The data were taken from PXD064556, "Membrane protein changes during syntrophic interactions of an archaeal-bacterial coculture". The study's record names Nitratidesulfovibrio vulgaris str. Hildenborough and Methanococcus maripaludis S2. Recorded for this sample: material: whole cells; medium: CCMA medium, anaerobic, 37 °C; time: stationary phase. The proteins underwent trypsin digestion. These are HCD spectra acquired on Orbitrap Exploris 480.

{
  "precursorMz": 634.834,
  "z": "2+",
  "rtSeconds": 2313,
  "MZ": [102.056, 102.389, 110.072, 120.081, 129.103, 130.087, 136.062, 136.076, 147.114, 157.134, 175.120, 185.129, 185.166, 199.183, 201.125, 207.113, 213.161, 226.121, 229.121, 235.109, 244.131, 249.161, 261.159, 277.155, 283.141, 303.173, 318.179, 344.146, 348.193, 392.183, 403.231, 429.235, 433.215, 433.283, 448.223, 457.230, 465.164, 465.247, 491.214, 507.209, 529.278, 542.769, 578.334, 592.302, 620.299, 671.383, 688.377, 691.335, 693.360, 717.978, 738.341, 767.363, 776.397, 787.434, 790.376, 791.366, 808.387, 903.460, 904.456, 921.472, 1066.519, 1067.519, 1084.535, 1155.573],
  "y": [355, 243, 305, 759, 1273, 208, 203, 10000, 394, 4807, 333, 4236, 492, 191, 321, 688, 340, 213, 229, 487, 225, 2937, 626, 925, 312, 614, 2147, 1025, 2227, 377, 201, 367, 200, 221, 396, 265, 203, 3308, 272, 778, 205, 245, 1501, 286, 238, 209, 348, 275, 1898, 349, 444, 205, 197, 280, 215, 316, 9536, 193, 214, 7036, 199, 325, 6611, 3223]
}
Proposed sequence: LAYLDDIFGNK, probability 0.99
Calculated mass: 1267.6449 Da; Matched intensity: 90%; Taxon: Methanococcus maripaludis; Measured neutral mass: 1267.653 Da; Order taken from the database: none
Interpreted peaks: immonium Y = 136.076, y7 = 808.387, y8 = 921.472, y9 = 1084.535, a2 = 157.134, b2 = 185.129, y4 = 465.247, y10 = 1155.573, int YL-28 = 249.161, b3 = 348.193, y3 = 318.179, y6 = 693.360, y5 = 578.334, y1-18 = 129.103, int LDD = 344.146, int YL = 277.155, int YLDD = 507.209, immonium F = 120.081, int AY-28 = 207.113, y2 = 261.159, int AY = 235.109, y4-17 = 448.223, y1 = 147.114, int YLD = 392.183, y9-17 = 1067.519, int LD-28 = 201.125, y7-17 = 791.366, b6 = 691.335, int DDIF = 491.214, int LDDI = 457.230, y9^2+ = 542.769, int LD = 229.121, y2-17 = 244.131, y7-18 = 790.376, y8-18 iso1 = 904.456, y1-17 = 130.087, y9-18 = 1066.519, y8-18 = 903.460